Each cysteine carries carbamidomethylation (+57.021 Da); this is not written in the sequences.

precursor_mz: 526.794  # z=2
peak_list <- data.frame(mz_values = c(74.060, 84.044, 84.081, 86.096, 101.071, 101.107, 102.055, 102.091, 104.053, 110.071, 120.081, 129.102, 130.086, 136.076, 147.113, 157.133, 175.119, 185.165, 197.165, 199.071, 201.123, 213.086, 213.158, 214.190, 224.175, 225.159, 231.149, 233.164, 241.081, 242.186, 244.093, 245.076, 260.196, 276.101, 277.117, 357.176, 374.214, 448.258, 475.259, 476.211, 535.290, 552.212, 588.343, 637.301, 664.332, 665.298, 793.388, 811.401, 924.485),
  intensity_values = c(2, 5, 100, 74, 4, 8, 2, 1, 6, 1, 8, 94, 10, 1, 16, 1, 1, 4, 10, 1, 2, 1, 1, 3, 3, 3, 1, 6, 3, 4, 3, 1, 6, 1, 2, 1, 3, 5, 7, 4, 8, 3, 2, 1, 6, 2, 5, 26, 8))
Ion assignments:
84.04 imm(E-H2O)
84.08 imm(K-NH3)
86.10 imm(L/I)
101.11 a1
102.06 imm(E)
104.05 imm(M)
120.08 imm(F)
129.10 y1-H2O
130.09 y1-NH3
147.11 y1
214.19 a2
224.18 b2-H2O
225.16 b2-NH3
242.19 b2
260.20 y2
276.10 internal-SGM
277.12 internal-FE
374.21 y3-NH3
448.26 y4
535.29 y5
664.33 y6
793.39 b7
811.40 y7
924.49 y8
Leading candidate: KIFESGMIK [high]
Modifications: none; Molecular formula: C48H81N11O13S; Monoisotopic mass: 1051.5736 Da; Share of listed intensity explained: 86%; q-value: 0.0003; Precursor neutral mass: 1051.573 Da

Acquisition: Conditions of this sample: organism: Helicobacter pylori. The proteins had been digested by trypsin.